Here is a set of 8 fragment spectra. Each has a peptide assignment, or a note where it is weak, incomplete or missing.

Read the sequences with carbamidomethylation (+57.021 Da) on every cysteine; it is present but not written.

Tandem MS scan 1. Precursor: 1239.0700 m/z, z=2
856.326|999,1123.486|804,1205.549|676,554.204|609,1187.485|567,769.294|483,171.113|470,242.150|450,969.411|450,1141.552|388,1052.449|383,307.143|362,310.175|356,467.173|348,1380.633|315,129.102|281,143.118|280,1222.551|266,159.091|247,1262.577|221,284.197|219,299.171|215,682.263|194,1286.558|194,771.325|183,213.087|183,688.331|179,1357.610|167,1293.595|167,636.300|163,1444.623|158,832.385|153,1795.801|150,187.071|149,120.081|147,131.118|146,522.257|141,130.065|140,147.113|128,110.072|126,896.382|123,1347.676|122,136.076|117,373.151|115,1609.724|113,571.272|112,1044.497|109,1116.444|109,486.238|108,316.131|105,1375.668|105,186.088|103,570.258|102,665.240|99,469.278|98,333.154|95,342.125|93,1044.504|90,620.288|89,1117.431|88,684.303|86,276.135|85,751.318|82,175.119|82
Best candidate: AVLQGFGETQSAVAM[Oxidation]ISSQSCCK selected as M+2 (confident)
Mods: oxidation on M15
Chemical formula: C101H167N29O37S3
Calculated mass: 2474.1240 Da
Peak labels:
y7+	856.33
y10-CH4SO+	1123.49
y4+	554.20
y10+	1187.49
y6+	769.29
b2+	171.11
internal LQ	242.15
y8+	969.41
y9-CH4SO+	1052.45
y2+	307.14
y3+	467.17
y13-CH4SO+	1380.63
y1-H2O+	129.10
a2+	143.12
y11-CH4SO+	1222.55
b3+	284.20
internal LQG	299.17
y5+	682.26
y11+	1286.56
y12-CH4SO+	1293.60
y13+	1444.62
y17-CH4SO+	1795.80
internal GE	187.07
imm. F	120.08
y1+	147.11
y15-CH4SO+	1609.72
y9+	1116.44
internal QG	186.09
y5-NH3+	665.24
b5+	469.28
internal QGF	333.15

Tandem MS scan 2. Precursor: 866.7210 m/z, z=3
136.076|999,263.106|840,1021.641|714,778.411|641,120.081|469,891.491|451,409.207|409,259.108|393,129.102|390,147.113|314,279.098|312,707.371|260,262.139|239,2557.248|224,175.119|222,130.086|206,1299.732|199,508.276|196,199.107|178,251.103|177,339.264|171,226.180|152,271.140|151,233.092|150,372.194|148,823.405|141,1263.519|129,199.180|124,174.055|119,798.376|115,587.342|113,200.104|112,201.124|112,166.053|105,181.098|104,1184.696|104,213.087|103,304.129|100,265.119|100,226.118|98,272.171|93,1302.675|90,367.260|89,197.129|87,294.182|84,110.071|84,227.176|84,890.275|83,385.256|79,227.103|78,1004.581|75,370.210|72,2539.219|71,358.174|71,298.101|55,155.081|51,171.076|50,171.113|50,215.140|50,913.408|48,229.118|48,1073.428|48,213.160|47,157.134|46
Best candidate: YDTNQDEVLTM[Oxidation]DEIIAAQVFDK + an aluminium ion in place of three protons (+23.958 Da) (site open) (tentative)
Peak labels:
imm. Y	136.08
y7+	778.41
imm. F	120.08
y8+	891.49
y3+	409.21
y1-H2O+	129.10
y1+	147.11
b2+	279.10
y6+	707.37
y2+	262.14
y1-NH3+	130.09
y4+	508.28
a2+	251.10
internal AAQ	271.14
internal II-CO	199.18
internal AQ	200.10
internal EV-CO	201.12
internal LT-H2O	197.13
internal II	227.18
b7+	890.28
y9+	1004.58
internal AAQV	370.21
internal LT	215.14
internal EV	229.12
internal VL	213.16

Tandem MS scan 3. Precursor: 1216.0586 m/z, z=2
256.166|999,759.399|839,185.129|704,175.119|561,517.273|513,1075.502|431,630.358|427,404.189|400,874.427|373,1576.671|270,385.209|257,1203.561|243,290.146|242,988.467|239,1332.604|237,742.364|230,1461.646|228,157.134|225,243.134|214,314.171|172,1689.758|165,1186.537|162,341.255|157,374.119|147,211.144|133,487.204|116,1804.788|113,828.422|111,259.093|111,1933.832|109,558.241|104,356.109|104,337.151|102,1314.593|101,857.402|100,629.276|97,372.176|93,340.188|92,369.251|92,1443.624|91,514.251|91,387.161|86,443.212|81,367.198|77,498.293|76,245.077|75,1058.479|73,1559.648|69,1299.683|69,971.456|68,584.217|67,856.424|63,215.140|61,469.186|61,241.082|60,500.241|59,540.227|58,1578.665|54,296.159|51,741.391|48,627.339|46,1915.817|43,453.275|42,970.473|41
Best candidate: IAALEEDLDEEQSNN[Deamidated]EILNDR (confident)
Mods: deamidation on N15
Chemical formula: C99H159N27O44
Calculated mass: 2430.1034 Da
Peak labels:
b3+	256.17
y6+	759.40
b2+	185.13
y1+	175.12
y4+	517.27
y9+	1075.50
y5+	630.36
y3+	404.19
y7+	874.43
y13+	1576.67
internal AALE	385.21
y10+	1203.56
y2+	290.15
y8+	988.47
y11+	1332.60
b7+	742.36
y12+	1461.65
a2+	157.13
internal LE	243.13
internal ALE	314.17
y14+	1689.76
y10-NH3+	1186.54
a4+	341.26
internal EED	374.12
internal LEED	487.20
y15+	1804.79
internal EE	259.09
y16+	1933.83
internal EED-H2O	356.11
y11-H2O+	1314.59
y7-NH3+	857.40
internal LEE	372.18
b4+	369.25
y3-NH3+	387.16
internal ALEE	443.21
b5+	498.29
internal ED	245.08
y9-NH3+	1058.48
y13-NH3+	1559.65
y7-H2O+	856.42
internal LE-CO	215.14
internal EE-H2O	241.08
internal ALE-H2O	296.16
y6-H2O+	741.39
b6+	627.34
y16-H2O+	1915.82
b9+	970.47

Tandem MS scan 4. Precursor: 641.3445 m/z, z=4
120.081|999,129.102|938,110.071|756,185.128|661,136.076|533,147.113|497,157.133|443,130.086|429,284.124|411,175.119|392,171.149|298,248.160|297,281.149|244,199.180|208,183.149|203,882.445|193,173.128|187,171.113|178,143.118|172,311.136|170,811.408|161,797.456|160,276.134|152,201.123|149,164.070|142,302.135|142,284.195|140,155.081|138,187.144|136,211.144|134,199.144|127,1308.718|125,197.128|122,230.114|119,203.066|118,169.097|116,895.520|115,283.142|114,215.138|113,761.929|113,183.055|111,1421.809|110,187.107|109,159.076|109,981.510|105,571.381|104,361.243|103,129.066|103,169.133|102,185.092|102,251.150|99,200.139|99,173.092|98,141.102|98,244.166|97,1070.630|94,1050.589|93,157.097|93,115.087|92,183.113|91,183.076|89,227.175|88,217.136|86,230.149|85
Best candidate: LAVVTTN[Deamidated]NDLHVFSPHSSAPILTK (tentative); LAVVTTNN[Deamidated]DLHVFSPHSSAPILTK (tentative)
Peak labels for the first candidate:
imm. F	120.08
y1-H2O+	129.10
imm. H	110.07
b2+	185.13
y1+	147.11
a2+	157.13
y1-NH3+	130.09
y2+	248.16
b3+	284.20
y5+	571.38
y3+	361.24
y10+	1050.59
y2-H2O+	230.15

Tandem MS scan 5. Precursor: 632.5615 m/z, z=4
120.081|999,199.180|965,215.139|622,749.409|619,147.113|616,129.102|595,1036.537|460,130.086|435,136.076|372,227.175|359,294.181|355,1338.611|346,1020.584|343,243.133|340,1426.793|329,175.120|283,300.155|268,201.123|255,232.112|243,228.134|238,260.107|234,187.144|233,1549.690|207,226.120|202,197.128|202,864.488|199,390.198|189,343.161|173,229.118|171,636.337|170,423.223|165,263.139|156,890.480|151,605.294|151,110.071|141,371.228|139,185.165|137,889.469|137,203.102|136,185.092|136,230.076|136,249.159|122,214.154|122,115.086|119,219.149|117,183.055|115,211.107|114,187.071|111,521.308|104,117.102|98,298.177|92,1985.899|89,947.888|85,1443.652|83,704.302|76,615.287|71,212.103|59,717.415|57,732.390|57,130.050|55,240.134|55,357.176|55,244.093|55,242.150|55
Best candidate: LLTTIGEQVESEPNTQLDNIFK with a calcium ion in place of two protons (+37.947 Da) (unlocalised) (tentative)
Peak labels:
imm. F	120.08
a2+	199.18
y1+	147.11
y1-H2O+	129.10
y1-NH3+	130.09
b2+	227.18
y2+	294.18
b12+	1338.61
internal LDN	343.16
y5+	636.34
y4+	521.31
y6-NH3+	732.39
internal QVE	357.18

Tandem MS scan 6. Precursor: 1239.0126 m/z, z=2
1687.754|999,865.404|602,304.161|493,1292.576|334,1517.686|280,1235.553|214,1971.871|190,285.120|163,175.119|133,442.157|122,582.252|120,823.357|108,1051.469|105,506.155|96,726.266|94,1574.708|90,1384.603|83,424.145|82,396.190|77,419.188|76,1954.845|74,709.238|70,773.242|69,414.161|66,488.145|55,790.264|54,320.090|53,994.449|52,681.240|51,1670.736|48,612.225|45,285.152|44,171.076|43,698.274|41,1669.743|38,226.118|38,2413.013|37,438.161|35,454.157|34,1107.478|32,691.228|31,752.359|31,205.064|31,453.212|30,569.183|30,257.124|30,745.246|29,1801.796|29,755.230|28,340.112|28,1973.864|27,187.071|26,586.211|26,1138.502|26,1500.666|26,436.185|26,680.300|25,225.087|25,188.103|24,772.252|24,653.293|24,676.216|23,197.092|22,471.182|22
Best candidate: GEDGM[Oxidation]P[Oxidation]GNP[Oxidation]GPQGPSGEP[Oxidation]GIYDER (leaning)
Peak labels:
y16+	1687.75
y7+	865.40
y2+	304.16
y12+	1292.58
y14+	1517.69
y11+	1235.55
y19+	1971.87
internal P[Oxidation]GN	285.12
y1+	175.12
b5-CH4SO+	442.16
y4+	582.25
y9+	1051.47
b5+	506.16
b8-CH4SO+	726.27
y15+	1574.71
internal P[Oxidation]GPQ	396.19
y3+	419.19
y19-NH3+	1954.85
b8-NH3+	773.24
b5-H2O+	488.15
b8+	790.26
internal DGM[Oxidation]	320.09
y8+	994.45
y16-NH3+	1670.74
b7-CH4SO+	612.23
internal P[Oxidation]G	171.08
y16-H2O+	1669.74
internal PQ	226.12
y6+	752.36
internal GM[Oxidation]	205.06
internal P[Oxidation]GPQG	453.21
y17+	1801.80
b2+	187.07
y10+	1138.50
y14-NH3+	1500.67
b8-H2O+	772.25

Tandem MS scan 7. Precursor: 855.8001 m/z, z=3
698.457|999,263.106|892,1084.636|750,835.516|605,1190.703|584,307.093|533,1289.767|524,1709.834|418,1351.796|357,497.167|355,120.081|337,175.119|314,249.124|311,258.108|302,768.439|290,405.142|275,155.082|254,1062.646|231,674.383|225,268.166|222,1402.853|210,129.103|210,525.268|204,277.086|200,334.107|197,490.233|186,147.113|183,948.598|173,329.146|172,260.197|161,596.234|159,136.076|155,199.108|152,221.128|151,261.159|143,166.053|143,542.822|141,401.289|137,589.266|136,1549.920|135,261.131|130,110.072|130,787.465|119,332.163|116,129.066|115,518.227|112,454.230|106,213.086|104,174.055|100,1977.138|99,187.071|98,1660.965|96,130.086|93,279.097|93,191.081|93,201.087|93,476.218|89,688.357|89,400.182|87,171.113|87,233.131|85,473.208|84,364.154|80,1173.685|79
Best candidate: AGEM[Oxidation]LAVAEQFLVQNIHPTVIIR (confident)
Mods: oxidation on M4
Chemical formula: C115H189N31O33S
Calculated mass: 2564.3785 Da
Source protein: T-complex protein 1 subunit gamma (LOC118274007, A0A2H1VVJ7)
Protein positions: 102-124
Cleavage: one end was not made by the enzyme
Peak labels:
y6+	698.46
y7+	835.52
y10+	1190.70
y11+	1289.77
imm. F	120.08
y1+	175.12
b3+	258.11
b4+	405.14
y9+	1062.65
y12+	1402.85
b6-CH4SO+	525.27
internal GEM[Oxidation]	334.11
a5+	490.23
y8+	948.60
internal AEQ	329.15
y3+	401.29
b6+	589.27
y13+	1549.92
imm. H	110.07
internal M[Oxidation]LA	332.16
b2+	129.07
b5+	518.23
b5-CH4SO+	454.23
y17+	1977.14
y14-NH3+	1660.97
y10-NH3+	1173.69

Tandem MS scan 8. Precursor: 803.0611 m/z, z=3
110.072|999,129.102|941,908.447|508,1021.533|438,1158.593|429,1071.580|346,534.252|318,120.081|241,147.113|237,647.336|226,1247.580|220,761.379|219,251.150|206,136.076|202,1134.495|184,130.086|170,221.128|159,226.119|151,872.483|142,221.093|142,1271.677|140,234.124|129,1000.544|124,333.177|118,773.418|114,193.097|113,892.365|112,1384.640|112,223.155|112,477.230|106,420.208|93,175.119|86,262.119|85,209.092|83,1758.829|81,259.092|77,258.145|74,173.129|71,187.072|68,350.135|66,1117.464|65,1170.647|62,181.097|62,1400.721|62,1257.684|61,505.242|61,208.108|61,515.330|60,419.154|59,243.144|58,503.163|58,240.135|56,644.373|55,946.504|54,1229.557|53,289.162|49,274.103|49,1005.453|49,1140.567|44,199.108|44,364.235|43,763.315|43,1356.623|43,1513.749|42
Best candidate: KNFDEEELELHLFNLGGSGEK selected as M+2 (confident)
Mods: none
Chemical formula: C106H161N27O37
Calculated mass: 2404.1547 Da
Peak labels:
imm. H	110.07
y1-H2O+	129.10
y9+	908.45
y10+	1021.53
y11+	1158.59
y6+	534.25
imm. F	120.08
y1+	147.11
y7+	647.34
b10+	1247.58
y8+	761.38
internal LH	251.15
b9+	1134.50
y1-NH3+	130.09
b2-NH3+	226.12
y12+	1271.68
internal NF-CO	234.12
y3+	333.18
b7+	892.37
b11+	1384.64
internal LH-CO	223.16
y5+	477.23
y4+	420.21
internal NF	262.12
b14+	1758.83
internal EE	259.09
y2-H2O+	258.15
internal GE	187.07
b9-NH3+	1117.46
y13+	1400.72
b4+	505.24
b2+	243.14
internal DEEE	503.16
internal SGE	274.10
b8+	1005.45
internal LHL	364.24

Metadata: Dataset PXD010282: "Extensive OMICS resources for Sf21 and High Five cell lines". Species in the dataset: Spodoptera frugiperda and Trichoplusia ni. Protease used: trypsin. Where isotope peaks gave a fragment's charge, it was converted to its singly charged m/z.